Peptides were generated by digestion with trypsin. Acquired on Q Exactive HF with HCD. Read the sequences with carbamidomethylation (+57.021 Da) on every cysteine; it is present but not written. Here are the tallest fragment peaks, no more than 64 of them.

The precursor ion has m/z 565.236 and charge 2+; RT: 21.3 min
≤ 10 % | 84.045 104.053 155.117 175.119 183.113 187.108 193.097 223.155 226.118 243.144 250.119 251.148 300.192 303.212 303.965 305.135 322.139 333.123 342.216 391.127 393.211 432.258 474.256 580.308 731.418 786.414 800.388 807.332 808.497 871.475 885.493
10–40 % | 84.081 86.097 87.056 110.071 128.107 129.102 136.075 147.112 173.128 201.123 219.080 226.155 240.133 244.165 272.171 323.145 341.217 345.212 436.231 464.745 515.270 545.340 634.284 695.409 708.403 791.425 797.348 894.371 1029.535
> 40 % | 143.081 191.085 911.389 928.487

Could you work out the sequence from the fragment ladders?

The neutral mass calculated from the precursor m/z 565.236 and charge 2+ is 1128.457 Da.

Reading the y ions from the C-terminus, with water plus a proton (19.018) as the start:
y1 147.112: +128.094 = K
y2 244.165: +97.053 = P
y3 345.212: +101.047 = T
y4 474.256: +129.044 = E
y5 634.284: +160.028 = C(+57.02)
y6 797.348: +163.064 = Y
y7 911.389: +114.041 = N
Remaining mass between the last y ion and MH+: 218.08 = possibly A + M(+15.99), or M + S

Stepping through the b ions from the N-terminus, beginning from a proton (1.007):
b2 219.080: +218.073 = possibly A + M(+15.99), or M + S
b3 333.123: +114.043 = N

Combined: <218.073>NYCETPK. These steps give only the mass of each gap.

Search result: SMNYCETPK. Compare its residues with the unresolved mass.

218.073 Da is SM, whose residues add up to 218.073.
Its calculated mass is 1128.458 Da, and the precursor gives 1128.457.

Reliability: confident
Fragment assignments: E-H2O immonium at 84.045, K-NH3 immonium at 84.081, N immonium at 87.056, M immonium at 104.053, y1-H2O at 129.102, Y immonium at 136.075, y1 at 147.112, a2 at 191.085, b2 at 219.080, y2-H2O at 226.155, y2 at 244.165, b3 at 333.123, y3 at 345.212, int. CET at 391.127, y4 at 474.256, y5 at 634.284, y6 at 797.348, y7-NH3 at 894.371, y7 at 911.389
Another precursor seems to contribute: VTGYYIERK, 2+, precursor 564.81. Ions: b2 at 201.123, y2 at 303.212, y3 at 432.258, y4 at 545.340, y5 at 708.403, y7 at 928.487, y8 at 1029.535